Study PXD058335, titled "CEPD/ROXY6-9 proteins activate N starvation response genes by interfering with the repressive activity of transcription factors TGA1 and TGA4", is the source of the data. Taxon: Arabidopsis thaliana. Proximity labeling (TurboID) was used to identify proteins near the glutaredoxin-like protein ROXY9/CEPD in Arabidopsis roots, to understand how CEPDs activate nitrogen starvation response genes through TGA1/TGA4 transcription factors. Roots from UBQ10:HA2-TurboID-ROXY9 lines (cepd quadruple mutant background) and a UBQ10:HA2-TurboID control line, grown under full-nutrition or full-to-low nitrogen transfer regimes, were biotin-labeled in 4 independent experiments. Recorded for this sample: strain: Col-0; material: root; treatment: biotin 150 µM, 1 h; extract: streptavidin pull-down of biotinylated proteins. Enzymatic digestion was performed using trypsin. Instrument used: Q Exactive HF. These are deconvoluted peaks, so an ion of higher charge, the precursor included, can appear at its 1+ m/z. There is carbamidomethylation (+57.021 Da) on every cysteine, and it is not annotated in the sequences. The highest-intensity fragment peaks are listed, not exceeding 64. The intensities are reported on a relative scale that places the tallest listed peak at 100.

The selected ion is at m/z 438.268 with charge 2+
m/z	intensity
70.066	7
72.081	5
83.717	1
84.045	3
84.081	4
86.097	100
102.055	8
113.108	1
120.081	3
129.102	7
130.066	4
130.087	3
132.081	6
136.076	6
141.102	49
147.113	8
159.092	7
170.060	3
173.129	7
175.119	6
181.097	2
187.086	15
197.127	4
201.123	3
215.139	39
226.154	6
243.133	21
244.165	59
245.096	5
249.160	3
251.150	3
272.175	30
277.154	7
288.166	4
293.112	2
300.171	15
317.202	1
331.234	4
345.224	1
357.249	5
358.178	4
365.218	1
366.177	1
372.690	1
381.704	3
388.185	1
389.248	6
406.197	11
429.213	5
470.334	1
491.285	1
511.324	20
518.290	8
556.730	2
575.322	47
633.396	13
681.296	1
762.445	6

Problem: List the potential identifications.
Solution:
  LEYLIPK (confidence 90%)

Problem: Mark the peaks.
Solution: {"70.066": "immonium P", "84.045": "immonium E-H2O", "84.081": "immonium K-NH3", "86.097": "immonium L/I", "102.055": "immonium E", "129.102": "y1-H2O+", "130.087": "y1-NH3+", "136.076": "immonium Y", "147.113": "y1+", "215.139": "a2+", "226.154": "y2-H2O+", "243.133": "b2+", "244.165": "y2+", "249.160": "internal YL-CO", "277.154": "internal YL", "293.112": "internal EY", "317.202": "y5++", "357.249": "y3+", "388.185": "b3-H2O+", "406.197": "b3+", "470.334": "y4+", "633.396": "y5+", "762.445": "y6+"}

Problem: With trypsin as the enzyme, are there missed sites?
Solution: No missed sites.